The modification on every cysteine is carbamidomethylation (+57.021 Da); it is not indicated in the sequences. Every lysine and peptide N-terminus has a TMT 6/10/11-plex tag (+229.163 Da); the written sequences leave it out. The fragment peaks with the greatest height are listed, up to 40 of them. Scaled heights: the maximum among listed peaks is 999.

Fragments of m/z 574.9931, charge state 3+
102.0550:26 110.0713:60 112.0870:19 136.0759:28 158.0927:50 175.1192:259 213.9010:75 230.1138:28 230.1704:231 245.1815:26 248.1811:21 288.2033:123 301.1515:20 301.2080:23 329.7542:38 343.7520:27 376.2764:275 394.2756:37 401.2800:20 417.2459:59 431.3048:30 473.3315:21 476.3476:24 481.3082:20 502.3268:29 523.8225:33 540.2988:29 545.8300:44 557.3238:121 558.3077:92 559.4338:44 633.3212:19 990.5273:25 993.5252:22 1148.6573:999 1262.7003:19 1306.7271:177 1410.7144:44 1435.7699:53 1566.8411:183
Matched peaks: 175.1192 -> y1 +R | 288.2033 -> y2 +I | 417.2459 -> y3 +E | 633.3212 -> y5 +TD | 343.7520 -> b2++ +KV | 394.2756 -> b3++ +T | 481.3082 -> b5++ +SS | 545.8300 -> b6++ +E | 1306.7271 -> b8 +TD | 1435.7699 -> b9 +E | 158.0927 -> y1-NH3 | 559.4338 -> a1 | 102.0550 -> Imm-E | 112.0870 -> Imm-R-NH3 | 230.1704 -> cleaved tag
Sequence: KVTSSETDEIR (99%)
Calculated monoisotopic mass: 1721.9565 Da | Share of listed intensity explained: 34% | Backbone bonds with an ion: 7 of 10 | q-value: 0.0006 | From protein: Sodium/hydrogen exchanger 2 (SLC9A2, Q9UBY0) | Protein's organism: Homo sapiens | Precursor neutral mass: 1721.957 Da | Order not fixed by the main ion series: K1-V2, T7-D8

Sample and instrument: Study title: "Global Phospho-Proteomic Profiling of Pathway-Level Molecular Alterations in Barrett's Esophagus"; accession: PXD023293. The sample derives from Homo sapiens. Biopsies lysed in 8 M urea, homogenized, reduced/alkylated, trypsin digested, TMT-11plex labelled and pooled; offline reverse-phase fractionation (discovery cohort); TiO2 phosphopeptide enrichment; Easy nLC 1200 nanoflow LC on Q Exactive HF-X, HCD; MaxQuant search. For digestion, trypsin was used. Mass spectrometer: Q Exactive HF-X. Note that fragments of known charge are reported as if singly charged.